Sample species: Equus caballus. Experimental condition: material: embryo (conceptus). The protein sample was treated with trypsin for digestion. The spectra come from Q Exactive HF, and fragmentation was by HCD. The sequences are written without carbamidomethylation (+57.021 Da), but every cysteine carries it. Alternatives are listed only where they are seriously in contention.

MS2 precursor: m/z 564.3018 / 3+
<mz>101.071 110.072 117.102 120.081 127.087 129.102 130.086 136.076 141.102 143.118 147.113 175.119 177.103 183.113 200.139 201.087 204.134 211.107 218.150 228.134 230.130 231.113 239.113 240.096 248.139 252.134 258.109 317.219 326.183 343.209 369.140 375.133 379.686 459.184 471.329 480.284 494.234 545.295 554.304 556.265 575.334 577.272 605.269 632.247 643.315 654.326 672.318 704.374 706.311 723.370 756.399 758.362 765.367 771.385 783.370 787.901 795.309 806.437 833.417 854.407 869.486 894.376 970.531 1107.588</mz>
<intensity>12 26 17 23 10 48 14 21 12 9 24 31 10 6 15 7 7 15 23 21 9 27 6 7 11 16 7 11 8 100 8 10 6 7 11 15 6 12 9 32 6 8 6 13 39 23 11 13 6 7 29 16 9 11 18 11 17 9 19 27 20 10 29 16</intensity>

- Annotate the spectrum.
  175.119 is y1 | 343.209 is y3 | 643.315 is y6 | 756.399 is y7 | 869.486 is y8 | 970.531 is y9 | 1107.588 is y10 | 554.304 is y10++ | 228.134 is b2 | 723.370 is b13++ | 326.183 is y3-NH3 | 545.295 is y10-H2O++ | 787.901 is y14-NH3++ | 211.107 is b2-NH3 | 200.139 is a2 | 494.234 is EQVH internal | 101.071 is Q immonium | 110.072 is H immonium

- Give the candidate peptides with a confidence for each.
  VQEQVHTLLGQDPAR, almost certain

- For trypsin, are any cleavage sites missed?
  The peptide contains none.